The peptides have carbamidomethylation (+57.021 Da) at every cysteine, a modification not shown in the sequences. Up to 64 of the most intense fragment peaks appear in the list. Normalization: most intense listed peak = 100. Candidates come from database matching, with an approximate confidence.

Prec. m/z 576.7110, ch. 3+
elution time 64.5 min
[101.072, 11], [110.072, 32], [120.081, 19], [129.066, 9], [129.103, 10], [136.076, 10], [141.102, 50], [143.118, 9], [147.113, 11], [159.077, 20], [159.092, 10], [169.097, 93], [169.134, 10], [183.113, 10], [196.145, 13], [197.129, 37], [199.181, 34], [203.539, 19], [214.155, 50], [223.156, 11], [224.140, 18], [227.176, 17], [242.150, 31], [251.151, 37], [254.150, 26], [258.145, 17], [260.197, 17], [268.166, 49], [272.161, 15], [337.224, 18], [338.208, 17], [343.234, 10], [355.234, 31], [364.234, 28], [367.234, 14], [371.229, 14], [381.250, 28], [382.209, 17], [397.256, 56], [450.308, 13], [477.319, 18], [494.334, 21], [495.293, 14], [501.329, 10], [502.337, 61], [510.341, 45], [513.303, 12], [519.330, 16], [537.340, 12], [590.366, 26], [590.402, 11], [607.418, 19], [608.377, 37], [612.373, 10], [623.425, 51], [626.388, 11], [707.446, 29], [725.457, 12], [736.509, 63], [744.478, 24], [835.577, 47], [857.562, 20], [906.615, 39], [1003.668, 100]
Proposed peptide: QLLISAVPAVLILHLK (prob. 99%)
Mods: none
Elemental formula: C83H146N20O19
Calculated mass: 1727.1073 Da
Precursor mass error: +2.2 ppm
Bond coverage: 12 of 15
Organism: Homo sapiens
Observed mass: 1727.111 Da
Order taken from the database: Q1-L2, I4-A6
Labelled peaks:
  101.072 a1
  110.072 H immonium
  129.103 y1-H2O
  141.102 PA-CO internal
  147.113 y1
  159.077 SA internal
  169.097 PA internal
  169.134 VP-CO internal
  197.129 VP internal
  199.181 LL-CO internal
  214.155 a2
  223.156 LH-CO internal
  224.140 b2-H2O
  227.176 LL internal
  242.150 b2
  251.151 LH internal
  254.150 ISA-H2O internal
  258.145 SAV internal
  260.197 y2
  268.166 AVP internal
  272.161 ISA internal
  337.224 b3-H2O
  338.208 b3-NH3
  355.234 b3
  364.234 ILH internal
  367.234 VPAV internal
  371.229 ISAV internal
  381.250 PAVL internal
  397.256 y3
  450.308 b4-H2O
  477.319 LILH internal
  494.334 PAVLI internal
  502.337 y9++
  510.341 y4
  537.340 b5-H2O
  607.418 PAVLIL internal
  608.377 b6-H2O
  623.425 y5
  626.388 b6
  707.446 b7-H2O
  725.457 b7
  736.509 y6
  835.577 y7
  906.615 y8
  1003.668 y9

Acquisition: This one is from Homo sapiens. Sample details: strain: HEK293; material: cells; method: SILAC labelling; fraction: 14. Proteins were subjected to digestion with trypsin. Fragmentation = HCD.